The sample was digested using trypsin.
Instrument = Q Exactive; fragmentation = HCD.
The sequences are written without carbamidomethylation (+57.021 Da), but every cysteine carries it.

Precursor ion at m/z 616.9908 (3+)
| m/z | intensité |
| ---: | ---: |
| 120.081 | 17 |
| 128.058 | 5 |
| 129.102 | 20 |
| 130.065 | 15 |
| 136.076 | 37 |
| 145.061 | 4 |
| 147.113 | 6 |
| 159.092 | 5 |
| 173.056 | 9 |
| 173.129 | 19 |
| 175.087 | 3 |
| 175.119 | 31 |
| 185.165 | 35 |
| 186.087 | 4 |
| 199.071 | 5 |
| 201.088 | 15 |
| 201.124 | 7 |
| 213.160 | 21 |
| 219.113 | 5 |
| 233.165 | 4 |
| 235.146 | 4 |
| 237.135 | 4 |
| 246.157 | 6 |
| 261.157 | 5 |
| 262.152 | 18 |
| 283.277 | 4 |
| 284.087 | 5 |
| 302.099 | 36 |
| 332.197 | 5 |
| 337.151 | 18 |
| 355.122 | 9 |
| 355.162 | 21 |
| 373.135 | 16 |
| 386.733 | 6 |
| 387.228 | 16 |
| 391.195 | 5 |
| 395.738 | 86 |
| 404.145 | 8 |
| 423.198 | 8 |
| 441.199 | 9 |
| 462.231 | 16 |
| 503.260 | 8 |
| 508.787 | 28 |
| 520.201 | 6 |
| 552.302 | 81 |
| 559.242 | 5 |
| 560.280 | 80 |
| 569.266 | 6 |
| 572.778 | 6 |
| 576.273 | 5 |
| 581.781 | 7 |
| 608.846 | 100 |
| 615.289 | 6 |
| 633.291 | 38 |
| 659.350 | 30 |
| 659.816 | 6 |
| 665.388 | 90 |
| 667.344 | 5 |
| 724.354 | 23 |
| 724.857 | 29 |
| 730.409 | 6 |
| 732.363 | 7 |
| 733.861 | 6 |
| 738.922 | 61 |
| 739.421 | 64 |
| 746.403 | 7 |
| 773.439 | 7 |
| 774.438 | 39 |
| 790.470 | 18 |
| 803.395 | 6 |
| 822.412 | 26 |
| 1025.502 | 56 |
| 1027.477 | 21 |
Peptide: DGEAFLLSPEPPAPPRR, 99%
Modified residues: none | Molecular formula: C83H129N23O25 | Monoisotopic mass: 1847.9530 Da | Backbone bonds with an ion: 9 of 16 | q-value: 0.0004 | Residues whose order the peaks leave open: D1-G2, P9-E10, P11-R16
Labelled peaks:
y1+: 175.119
y7+: 790.470
y7++: 395.738
y9++: 508.787
y10++: 552.302
y11++: 608.846
y12++: 665.388
y13++: 738.922
y14++: 774.438
b2+: 173.056
b3+: 302.099
b4+: 373.135
b5+: 520.201
b6+: 633.291
y7-NH3+: 773.439
y7-NH3++: 387.228
y13-NH3++: 730.409
b3-H2O+: 284.087
b4-H2O+: 355.122
a2+: 145.061
int(LS-CO): 173.129
int(EA): 201.088
int(LS): 201.124
int(AF): 219.113
int(AFL): 332.197
immonium F: 120.081
y13++ iso1: 739.421